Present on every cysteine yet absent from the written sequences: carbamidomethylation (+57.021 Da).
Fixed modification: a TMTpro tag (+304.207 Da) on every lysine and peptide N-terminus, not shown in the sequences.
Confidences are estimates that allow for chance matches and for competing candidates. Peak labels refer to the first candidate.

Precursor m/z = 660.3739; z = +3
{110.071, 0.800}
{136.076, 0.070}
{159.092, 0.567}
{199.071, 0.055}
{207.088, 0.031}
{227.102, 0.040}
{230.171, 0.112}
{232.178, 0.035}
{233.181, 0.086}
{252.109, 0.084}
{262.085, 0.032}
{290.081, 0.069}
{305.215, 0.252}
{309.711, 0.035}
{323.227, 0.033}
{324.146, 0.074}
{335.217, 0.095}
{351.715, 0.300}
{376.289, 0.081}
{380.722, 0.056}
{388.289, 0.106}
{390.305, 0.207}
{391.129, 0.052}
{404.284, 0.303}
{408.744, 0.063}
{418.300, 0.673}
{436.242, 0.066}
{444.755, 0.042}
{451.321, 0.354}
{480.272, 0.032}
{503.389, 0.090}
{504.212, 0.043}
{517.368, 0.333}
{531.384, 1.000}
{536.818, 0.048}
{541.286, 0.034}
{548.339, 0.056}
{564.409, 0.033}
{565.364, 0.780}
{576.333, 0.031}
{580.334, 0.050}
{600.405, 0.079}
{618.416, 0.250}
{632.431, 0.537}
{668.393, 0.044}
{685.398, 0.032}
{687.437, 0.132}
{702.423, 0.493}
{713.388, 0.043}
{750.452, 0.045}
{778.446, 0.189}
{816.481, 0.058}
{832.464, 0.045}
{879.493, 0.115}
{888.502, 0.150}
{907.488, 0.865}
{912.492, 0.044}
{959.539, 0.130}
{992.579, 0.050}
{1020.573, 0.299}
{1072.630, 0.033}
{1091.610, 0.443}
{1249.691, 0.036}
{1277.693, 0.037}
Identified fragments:
y1 +K 451.321
y2 +N 565.364
y3 +H 702.423
y3^2+ 351.715
y4 +W 888.502
y4^2+ 444.755
y5 +A 959.539
y5^2+ 480.272
y6 +I 1072.630
y6^2+ 536.818
b1 +V 404.284
b2 +I 517.368
b3 +T 618.416
b4 +C 778.446
b5 +E 907.488
b6 +I 1020.573
b7 +A 1091.610
b8 +W 1277.693
y2-NH3 548.339
y3-NH3 685.398
y4-NH3^2+ 436.242
b3-H2O 600.405
a1 376.289
a4 750.452
a5 879.493
a6 992.579
a8 1249.691
internal HN 252.109
internal TC 262.085
internal CE 290.081
internal WH 324.146
internal TCE 391.129
internal ITCE 504.212
imm. H 110.071
imm. W 159.092
tag ion 305.215
Top candidate: VITCEIAWHNK (almost certain)
Calculated mass: 1978.0955 Da
Mass error: +2.2 ppm
Intensity explained: 67%
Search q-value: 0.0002
Protein: Chromatin assembly factor 1 subunit B (CHAF1B, Q13112)
Measured neutral mass: 1978.100 Da
Residues the ladder does not order: none

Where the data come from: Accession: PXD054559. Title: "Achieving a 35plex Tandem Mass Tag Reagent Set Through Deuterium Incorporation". The analysed material came from Homo sapiens. Digested with trypsin. Fragmentation method: HCD.